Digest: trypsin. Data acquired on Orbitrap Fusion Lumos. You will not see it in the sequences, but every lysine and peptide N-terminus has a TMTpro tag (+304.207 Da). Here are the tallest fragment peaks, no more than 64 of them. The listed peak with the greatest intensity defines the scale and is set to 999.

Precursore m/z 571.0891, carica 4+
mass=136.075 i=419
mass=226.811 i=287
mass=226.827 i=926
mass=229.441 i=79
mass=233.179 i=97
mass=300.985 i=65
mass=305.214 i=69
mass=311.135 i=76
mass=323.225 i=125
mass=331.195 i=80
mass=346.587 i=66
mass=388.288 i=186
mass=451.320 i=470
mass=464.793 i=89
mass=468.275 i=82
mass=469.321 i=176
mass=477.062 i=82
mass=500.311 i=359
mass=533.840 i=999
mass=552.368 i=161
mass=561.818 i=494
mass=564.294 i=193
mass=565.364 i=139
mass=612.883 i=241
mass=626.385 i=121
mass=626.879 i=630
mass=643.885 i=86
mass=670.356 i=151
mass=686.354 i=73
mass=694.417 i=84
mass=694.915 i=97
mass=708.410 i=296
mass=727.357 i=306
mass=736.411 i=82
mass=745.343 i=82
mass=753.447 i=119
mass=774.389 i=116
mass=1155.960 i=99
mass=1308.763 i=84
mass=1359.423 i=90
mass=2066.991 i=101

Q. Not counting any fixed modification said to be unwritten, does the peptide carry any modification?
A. None to report.

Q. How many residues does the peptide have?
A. The peptide is 11 residues long.

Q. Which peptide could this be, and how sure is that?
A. KTVEWYLSNTK
Probability: 0.99

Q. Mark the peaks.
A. 451.320 y1+, 552.368 y2+, 753.447 y4+, 469.321 b3++, 533.840 b4++, 626.879 b5++, 708.410 b6++, 736.411 y4-NH3+, 136.075 imm(Y), 305.214 intact tag